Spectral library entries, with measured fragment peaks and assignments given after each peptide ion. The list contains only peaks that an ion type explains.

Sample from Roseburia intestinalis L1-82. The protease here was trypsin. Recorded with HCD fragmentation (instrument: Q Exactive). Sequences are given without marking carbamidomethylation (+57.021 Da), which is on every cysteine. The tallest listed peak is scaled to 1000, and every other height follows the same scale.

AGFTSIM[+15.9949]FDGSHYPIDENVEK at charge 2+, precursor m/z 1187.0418
-----
231.112 (96) internal FT-H2O
249.123 (80) internal FT
258.144 (318) y2-H2O
276.134 (139) b3
276.155 (304) y2
306.144 (81) internal GFT
326.171 (80) internal PID
359.120 (81) internal DEN
359.171 (104) b4-H2O
375.224 (159) y3
377.181 (142) b4
446.203 (240) b5-H2O
464.214 (134) b5
489.267 (227) y4
559.287 (189) b6-H2O
569.256 (96) internal PIDEN
618.309 (314) y5
668.324 (114) internal PIDENV
733.335 (238) y6
943.472 (1000) y8
1106.535 (252) y9
1155.038 (238) precursor-CH4SO(2+)
1243.598 (153) y10
1267.541 (92) b12
1366.607 (150) b13-CH4SO
1387.649 (321) y12
1430.605 (151) b13
1502.673 (137) y13
1649.742 (203) y14
1732.782 (187) y15-CH4SO
1796.781 (109) y15
-----
Certainty: 99%